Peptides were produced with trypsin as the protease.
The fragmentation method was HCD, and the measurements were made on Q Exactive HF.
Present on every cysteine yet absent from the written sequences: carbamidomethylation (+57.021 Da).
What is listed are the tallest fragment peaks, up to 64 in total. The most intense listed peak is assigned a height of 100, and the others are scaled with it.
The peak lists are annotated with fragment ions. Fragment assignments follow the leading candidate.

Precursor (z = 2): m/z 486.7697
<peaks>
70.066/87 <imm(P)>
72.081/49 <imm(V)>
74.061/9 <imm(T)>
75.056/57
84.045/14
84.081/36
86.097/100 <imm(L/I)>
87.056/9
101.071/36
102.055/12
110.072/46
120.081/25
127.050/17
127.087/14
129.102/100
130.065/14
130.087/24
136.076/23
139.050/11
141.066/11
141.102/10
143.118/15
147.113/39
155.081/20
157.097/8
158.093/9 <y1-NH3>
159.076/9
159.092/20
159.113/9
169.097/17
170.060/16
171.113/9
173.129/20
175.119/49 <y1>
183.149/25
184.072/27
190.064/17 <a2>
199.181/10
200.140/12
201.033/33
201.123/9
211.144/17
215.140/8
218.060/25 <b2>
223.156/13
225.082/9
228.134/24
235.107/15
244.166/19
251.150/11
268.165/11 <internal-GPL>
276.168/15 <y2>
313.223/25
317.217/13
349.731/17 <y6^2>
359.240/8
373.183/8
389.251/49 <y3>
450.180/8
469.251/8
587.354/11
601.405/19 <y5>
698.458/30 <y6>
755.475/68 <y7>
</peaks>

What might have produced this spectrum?
* GCGPLVLTR - high, 99%

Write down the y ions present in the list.
y1, y2, y3, y5, y6 and y7.

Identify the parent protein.
1,4-dihydroxy-6-naphtoate synthase (mqnD, A0ABY6IAI9), residues 79 to 87.